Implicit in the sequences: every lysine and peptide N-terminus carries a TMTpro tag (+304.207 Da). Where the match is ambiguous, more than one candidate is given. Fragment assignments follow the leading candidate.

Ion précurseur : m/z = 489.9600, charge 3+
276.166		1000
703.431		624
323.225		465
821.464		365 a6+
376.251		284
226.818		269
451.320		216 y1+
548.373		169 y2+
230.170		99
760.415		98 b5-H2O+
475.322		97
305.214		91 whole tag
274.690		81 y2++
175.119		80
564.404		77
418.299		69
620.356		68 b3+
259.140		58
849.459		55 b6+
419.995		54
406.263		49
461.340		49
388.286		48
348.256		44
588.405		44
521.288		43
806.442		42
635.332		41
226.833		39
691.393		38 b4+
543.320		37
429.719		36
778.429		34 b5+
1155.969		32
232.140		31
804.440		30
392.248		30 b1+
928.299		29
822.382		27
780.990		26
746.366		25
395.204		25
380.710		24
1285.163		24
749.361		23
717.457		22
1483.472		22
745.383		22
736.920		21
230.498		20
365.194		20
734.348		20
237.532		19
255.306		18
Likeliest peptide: SVEASAAPK, probability 90%
Modified residues: only the fixed ones; Formula: C52[13C]14H112N12[15N]4O20; Calculated monoisotopic mass: 1466.8590 Da; Precursor error: -0.6 ppm; Explained intensity: 23%; Backbone bonds with an ion: 7 of 8; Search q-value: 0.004; Protein: Uncharacterized protein (Bd2573, Q6MK40); Species: Bdellovibrio bacteriovorus

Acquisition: Biological source: Bdellovibrio bacteriovorus HD100. The sample: strain: HD100 and K-12 MG1655; material: cell pellet; genotype: wild type; medium: Ca/HEPES buffer. The protease here was trypsin. Data were collected on Orbitrap Fusion Lumos.